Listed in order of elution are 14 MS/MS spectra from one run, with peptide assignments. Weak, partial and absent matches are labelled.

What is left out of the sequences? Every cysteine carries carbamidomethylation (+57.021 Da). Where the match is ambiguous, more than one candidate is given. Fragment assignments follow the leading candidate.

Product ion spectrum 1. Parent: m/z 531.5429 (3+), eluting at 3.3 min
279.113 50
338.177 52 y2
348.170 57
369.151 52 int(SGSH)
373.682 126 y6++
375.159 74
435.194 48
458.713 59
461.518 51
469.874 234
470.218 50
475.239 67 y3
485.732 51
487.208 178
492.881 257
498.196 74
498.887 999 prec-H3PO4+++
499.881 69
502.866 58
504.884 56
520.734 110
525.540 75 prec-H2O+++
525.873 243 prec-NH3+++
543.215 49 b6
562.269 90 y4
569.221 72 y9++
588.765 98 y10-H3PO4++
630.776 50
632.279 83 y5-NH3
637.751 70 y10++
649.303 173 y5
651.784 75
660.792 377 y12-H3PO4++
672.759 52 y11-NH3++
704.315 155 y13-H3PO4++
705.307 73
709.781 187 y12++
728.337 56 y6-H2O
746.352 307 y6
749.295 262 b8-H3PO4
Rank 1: SSGSHSHS[Phospho]PSSHYR, 0.80 / SSGSHS[Phospho]HSPSSHYR, 0.20
These differ only in where the modification sits.
From protein: Protein MTSS 1 (MTSS1, O43312)

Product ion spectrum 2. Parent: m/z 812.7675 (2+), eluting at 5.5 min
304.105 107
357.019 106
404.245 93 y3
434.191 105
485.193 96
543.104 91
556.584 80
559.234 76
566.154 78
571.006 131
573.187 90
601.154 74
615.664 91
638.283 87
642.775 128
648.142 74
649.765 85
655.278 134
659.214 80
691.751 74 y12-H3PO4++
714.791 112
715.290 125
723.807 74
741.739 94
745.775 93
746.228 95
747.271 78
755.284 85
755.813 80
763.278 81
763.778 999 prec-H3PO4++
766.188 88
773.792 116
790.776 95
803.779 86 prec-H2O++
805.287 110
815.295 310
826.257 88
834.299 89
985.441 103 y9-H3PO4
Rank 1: GSDS[Phospho]DS[Phospho]EGDNPEKK, 0.35 / GS[Phospho]DS[Phospho]DSEGDNPEKK, 0.15 / GS[Phospho]DSDS[Phospho]EGDNPEKK, 0.10 / something else, 0.40
These differ only in where the modification sits.

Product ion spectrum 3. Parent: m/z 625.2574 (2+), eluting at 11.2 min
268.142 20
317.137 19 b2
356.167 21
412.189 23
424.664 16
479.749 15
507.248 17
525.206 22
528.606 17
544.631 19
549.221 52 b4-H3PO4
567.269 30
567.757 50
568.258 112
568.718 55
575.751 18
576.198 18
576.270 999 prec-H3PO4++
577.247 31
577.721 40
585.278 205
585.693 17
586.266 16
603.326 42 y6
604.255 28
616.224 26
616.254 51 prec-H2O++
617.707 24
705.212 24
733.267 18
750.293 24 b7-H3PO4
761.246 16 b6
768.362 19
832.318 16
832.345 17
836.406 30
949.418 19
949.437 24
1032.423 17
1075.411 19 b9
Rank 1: RCYS[Phospho]GGSVQR, 0.98
Theoretical neutral mass: 1248.5071 Da | Precursor mass error: -5.5 ppm | From protein: Protein FAM53B (FAM53B, Q14153) | Residues the ladder does not order: R1-C2, Y3-S4, S7-Q9

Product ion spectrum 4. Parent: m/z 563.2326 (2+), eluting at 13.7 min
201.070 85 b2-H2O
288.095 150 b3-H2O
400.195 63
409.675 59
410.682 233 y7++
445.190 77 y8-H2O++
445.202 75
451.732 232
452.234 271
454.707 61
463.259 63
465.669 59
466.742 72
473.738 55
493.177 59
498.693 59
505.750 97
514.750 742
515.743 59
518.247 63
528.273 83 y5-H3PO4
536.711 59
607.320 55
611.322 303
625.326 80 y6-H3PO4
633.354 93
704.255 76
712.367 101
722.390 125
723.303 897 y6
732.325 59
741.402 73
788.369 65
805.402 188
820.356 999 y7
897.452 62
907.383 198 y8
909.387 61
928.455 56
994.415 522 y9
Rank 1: MSSPPSS[Phospho]PQK, 0.85 / MSSPPS[Phospho]SPQK, 0.15
These differ only in where the modification sits.
Theoretical neutral mass: 1124.4573 Da | Precursor mass error: -5.9 ppm | From protein: Fibronectin type-III domain-containing protein 3A (FNDC3A, Q9Y2H6) | Residues the ladder does not order: P5-K10

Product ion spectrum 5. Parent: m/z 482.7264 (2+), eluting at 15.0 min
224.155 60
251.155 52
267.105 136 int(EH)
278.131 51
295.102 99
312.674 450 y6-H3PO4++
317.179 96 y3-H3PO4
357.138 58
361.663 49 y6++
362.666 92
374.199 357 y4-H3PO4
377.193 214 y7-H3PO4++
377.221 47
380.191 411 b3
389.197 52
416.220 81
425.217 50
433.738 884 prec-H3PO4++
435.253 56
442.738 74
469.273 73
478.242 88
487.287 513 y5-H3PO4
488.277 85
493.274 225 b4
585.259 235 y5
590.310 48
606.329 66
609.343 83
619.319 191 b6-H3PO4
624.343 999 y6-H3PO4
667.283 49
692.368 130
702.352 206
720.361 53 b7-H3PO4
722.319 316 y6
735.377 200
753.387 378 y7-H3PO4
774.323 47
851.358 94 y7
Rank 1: IEHLGS[Phospho]TK, 0.70 / IEHLGST[Phospho]K, 0.25
These differ only in where the modification sits.
From protein: Tensin-2 (TNS2, Q63HR2)

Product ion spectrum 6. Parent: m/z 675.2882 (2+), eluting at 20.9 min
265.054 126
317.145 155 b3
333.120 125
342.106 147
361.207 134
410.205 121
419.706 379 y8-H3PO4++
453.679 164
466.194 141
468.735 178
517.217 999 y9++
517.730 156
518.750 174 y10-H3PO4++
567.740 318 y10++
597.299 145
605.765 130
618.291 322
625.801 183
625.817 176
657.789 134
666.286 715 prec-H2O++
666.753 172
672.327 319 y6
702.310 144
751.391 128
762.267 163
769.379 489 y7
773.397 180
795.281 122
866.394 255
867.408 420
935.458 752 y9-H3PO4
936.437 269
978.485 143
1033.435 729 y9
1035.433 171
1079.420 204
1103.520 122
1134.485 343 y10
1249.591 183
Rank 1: SQTPS[Phospho]PPTDSPR, 0.90
Theoretical neutral mass: 1348.5660 Da | Precursor mass error: -3.1 ppm | From protein: Phosphoinositide 3-kinase regulatory subunit 5 (PIK3R5, Q8WYR1) | Residues the ladder does not order: S1-Q2, P4-S5, P7-R12

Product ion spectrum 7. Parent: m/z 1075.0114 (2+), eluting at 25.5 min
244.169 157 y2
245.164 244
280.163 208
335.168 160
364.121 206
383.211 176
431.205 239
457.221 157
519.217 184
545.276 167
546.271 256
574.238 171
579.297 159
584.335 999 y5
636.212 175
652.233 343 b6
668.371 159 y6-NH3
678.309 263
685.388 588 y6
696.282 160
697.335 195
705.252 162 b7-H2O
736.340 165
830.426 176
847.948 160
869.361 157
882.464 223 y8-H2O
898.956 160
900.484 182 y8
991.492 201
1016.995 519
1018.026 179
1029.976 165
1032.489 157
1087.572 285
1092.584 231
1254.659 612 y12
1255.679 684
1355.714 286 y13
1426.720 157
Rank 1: NSSS[Phospho]PVAATPASVNTTPDKPK, 0.50 / NS[Phospho]SSPVAATPASVNTTPDKPK, 0.20 / NSS[Phospho]SPVAATPASVNTTPDKPK, 0.15
These differ only in where the modification sits.
From protein: Transcription factor HES-1 (HES1, Q14469)

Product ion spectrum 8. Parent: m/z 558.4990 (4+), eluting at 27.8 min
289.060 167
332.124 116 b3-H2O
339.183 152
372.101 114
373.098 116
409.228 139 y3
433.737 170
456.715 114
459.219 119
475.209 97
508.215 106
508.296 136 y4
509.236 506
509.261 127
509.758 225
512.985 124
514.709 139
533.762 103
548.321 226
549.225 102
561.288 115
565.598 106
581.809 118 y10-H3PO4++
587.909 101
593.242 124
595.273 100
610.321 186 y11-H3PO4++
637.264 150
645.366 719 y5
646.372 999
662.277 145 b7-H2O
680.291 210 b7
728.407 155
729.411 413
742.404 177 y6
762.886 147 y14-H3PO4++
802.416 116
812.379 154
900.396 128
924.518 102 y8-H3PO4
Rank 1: M[Oxidation]TTTSAAAYGTHLS[Phospho]PHVPHR, 0.85 / something else, 0.15
Theoretical neutral mass: 2229.9991 Da | Precursor mass error: -14.4 ppm | From protein: Integrin beta-4 (ITGB4, P16144) | Residues the ladder does not order: M1-A7, A8-S14, P18-R20

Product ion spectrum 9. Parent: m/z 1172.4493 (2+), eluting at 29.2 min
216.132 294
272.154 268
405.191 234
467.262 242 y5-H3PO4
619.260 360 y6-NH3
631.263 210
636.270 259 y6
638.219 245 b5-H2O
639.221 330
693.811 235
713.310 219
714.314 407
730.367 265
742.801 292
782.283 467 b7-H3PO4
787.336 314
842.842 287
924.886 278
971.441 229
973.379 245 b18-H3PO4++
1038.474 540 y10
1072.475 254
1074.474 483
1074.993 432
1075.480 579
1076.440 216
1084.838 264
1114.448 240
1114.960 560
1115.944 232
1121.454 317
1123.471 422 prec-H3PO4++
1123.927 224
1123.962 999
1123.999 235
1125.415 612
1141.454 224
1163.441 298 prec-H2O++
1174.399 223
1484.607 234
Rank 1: [Acetyl]-MDHTEGS[Phospho]PAEEPPAHAPS[Phospho]PGK, 0.55 / [Acetyl]-MDHT[Phospho]EGSPAEEPPAHAPS[Phospho]PGK, 0.35
These differ only in where the modification sits.
From protein: Recombining binding protein suppressor of hairless (RBPJ, Q06330)

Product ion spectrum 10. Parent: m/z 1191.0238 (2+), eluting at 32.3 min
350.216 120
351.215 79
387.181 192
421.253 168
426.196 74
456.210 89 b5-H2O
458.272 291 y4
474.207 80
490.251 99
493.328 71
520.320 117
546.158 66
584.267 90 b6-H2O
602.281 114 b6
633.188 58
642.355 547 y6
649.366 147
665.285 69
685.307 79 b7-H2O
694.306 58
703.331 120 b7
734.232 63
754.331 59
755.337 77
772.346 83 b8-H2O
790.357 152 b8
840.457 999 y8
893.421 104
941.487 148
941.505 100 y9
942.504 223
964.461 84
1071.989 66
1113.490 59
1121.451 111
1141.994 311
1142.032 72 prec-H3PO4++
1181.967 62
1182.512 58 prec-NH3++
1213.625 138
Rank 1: ASLDSQTSPDS[Phospho]PSSTPTPSPVSR, 0.45 / ASLDSQTSPDSPS[Phospho]STPTPSPVSR, 0.20 / ASLDSQTSPDSPSS[Phospho]TPTPSPVSR, 0.15 / something else, 0.20
These differ only in where the modification sits.
From protein: Rho guanine nucleotide exchange factor 15 (ARHGEF15, O94989)

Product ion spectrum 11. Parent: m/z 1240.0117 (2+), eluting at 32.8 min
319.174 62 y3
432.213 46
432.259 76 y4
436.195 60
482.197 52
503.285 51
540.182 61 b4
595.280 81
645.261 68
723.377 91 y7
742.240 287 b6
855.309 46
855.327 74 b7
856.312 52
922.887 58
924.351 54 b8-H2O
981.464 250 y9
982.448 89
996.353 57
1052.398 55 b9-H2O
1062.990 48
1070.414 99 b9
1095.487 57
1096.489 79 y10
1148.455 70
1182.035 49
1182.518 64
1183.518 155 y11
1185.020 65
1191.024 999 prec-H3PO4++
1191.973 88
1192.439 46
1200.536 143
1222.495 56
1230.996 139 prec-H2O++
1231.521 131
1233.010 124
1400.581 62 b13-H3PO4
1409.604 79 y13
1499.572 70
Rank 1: SRS[Phospho]ESDLSQPESDEEGYALSGR, 0.60 / S[Phospho]RSESDLSQPESDEEGYALSGR, 0.20 / SRSES[Phospho]DLSQPESDEEGYALSGR, 0.15
These differ only in where the modification sits.
From protein: Probable E3 ubiquitin-protein ligase HERC1 (HERC1, Q15751)

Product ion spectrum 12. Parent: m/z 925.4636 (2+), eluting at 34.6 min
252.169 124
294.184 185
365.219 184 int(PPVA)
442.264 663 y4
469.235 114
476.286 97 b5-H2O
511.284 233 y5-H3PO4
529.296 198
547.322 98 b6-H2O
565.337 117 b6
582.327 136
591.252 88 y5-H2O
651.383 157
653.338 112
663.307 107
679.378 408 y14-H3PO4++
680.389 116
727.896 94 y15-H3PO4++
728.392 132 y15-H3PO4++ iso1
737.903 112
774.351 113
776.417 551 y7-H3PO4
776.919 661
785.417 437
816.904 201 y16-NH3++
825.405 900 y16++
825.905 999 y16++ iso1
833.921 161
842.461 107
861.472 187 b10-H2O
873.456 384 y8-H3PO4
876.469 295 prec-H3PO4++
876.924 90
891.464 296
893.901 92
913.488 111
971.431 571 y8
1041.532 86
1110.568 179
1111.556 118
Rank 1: LSPPVASGGIPHQS[Phospho]PPTK, 0.85 / something else, 0.15
Theoretical neutral mass: 1848.9135 Da | Precursor mass error: -0.5 ppm | From protein: Msx2-interacting protein (SPEN, Q96T58) | Residues the ladder does not order: L1-S2, P3-A6, S7-I10, P11-S14, P15-K18

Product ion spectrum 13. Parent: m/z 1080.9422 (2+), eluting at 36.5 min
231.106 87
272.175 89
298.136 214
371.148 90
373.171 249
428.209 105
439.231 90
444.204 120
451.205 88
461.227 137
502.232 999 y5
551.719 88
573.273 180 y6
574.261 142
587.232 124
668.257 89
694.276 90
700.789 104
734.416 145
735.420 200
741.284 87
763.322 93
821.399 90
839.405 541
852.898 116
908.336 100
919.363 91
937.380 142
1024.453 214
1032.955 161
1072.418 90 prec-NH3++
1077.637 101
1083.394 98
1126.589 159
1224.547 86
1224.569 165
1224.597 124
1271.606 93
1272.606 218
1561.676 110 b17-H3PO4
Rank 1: SSRDSSAGSDTS[Phospho]LEGAAPMGPT, 0.15 / SSRDSSAGS[Phospho]DTSLEGAAPMGPT, 0.10 / S[Phospho]SRDSSAGSDTSLEGAAPMGPT, 0.10 / SSRDSSAGSDT[Phospho]SLEGAAPMGPT, 0.05 / something else, 0.60
These differ only in where the modification sits.

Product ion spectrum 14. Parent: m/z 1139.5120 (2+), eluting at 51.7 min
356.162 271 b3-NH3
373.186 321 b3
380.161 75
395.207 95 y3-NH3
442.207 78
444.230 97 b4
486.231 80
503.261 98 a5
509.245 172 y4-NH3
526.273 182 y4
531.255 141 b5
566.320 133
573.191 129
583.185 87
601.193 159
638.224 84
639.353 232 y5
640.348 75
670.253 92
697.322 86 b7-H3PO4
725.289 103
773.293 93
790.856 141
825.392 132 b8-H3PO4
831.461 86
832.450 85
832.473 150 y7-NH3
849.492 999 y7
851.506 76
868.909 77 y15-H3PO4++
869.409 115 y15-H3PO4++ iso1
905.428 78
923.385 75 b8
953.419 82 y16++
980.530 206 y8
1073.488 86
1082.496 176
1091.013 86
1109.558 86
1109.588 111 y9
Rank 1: QLMASPS[Phospho]QDMEMPLINQHK, 0.85 / QLMAS[Phospho]PSQDMEMPLINQHK, 0.15
These differ only in where the modification sits.
Theoretical neutral mass: 2276.9993 Da | Precursor mass error: +4.4 ppm | From protein: Tyrosine-protein kinase transmembrane receptor ROR2 (ROR2, Q01974) | Residues the ladder does not order: Q1-M3, P6-Q8, D9-M10, P13-L14, N16-K19

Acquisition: The biological source of the sample is Homo sapiens. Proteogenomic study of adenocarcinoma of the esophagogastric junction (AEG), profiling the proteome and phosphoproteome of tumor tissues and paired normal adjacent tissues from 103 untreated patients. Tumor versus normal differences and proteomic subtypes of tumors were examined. Proteins were subjected to digestion with trypsin. Data were collected on autoflex.